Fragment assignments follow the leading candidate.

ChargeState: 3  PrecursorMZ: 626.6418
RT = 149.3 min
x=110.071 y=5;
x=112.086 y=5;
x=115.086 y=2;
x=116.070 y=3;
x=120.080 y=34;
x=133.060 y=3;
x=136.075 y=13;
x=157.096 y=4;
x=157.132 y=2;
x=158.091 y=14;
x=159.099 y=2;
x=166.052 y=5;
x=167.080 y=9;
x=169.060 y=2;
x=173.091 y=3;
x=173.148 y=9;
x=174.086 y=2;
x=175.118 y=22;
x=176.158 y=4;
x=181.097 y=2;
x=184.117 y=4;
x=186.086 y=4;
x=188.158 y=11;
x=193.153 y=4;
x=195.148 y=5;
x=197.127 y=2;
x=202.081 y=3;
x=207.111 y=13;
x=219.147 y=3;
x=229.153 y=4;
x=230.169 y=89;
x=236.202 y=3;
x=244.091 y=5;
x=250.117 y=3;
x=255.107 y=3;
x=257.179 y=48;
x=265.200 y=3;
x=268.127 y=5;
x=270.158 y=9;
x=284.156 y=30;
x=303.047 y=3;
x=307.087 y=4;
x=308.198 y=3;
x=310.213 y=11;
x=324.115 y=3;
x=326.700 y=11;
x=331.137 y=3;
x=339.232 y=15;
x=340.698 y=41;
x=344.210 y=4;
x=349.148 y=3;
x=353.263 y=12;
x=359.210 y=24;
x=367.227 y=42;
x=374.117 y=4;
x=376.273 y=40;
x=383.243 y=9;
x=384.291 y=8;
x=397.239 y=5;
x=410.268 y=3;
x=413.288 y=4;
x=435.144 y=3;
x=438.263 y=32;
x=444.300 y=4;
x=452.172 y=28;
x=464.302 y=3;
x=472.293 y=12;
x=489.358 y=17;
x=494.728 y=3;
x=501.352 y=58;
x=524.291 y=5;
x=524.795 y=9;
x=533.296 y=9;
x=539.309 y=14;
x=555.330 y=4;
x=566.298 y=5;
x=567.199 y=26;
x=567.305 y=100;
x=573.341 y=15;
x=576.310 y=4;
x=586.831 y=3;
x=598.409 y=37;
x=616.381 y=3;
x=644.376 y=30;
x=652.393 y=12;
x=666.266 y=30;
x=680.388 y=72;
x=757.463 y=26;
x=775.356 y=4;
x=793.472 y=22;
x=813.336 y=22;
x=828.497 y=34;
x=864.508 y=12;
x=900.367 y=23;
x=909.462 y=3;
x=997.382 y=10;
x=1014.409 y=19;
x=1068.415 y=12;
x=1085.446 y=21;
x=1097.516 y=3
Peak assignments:
567.305  b3
230.169  whole tag
680.388  b4
367.227  b1
340.698  b4^2
120.080  imm(F)
438.263  b2
666.266  y5
284.156  b3^2
452.172  y3
567.199  y4
900.367  y7
175.118  y1
793.472  b5
813.336  y6
1085.446  y9
1014.409  y8
339.232  a1
158.091  y1-NH3
539.309  a3
1068.415  y9-NH3
652.393  a4
864.508  b6
997.382  y8-NH3
533.296  b8^2
397.239  b5^2
112.086  imm(R-NH3)
244.091  internal-DQ
110.071  imm(H)
524.291  b8-H2O^2
307.087  y2-NH3
184.117  b1^2
186.086  internal-AN
435.144  y3-NH3
410.268  a2
324.115  y2
349.148  internal-NSF
331.137  internal-NSF-H2O
202.081  internal-NS
174.086  internal-NS-CO
Sequence: [TMT6plex]-HAELIANSFVDQC[Methylthio]R
How sure: 0.99
Modifications: a TMT 6/10/11-plex tag on the N-terminus and methylthio (MMTS) blocking on C13
Formula: C77[13C]4H129N22[15N]O24S2
Bond coverage: 13 of 13
Protein: Ataxin-10 (Atxn10, Q9ER24)
Protein's organism: Rattus norvegicus
Measured neutral mass: 1876.904 Da

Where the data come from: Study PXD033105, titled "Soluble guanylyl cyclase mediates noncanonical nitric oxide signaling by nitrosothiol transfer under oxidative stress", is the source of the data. Species in the dataset: Mus musculus and Rattus norvegicus. Digestion was done with trypsin. The instrument was Q Exactive HF.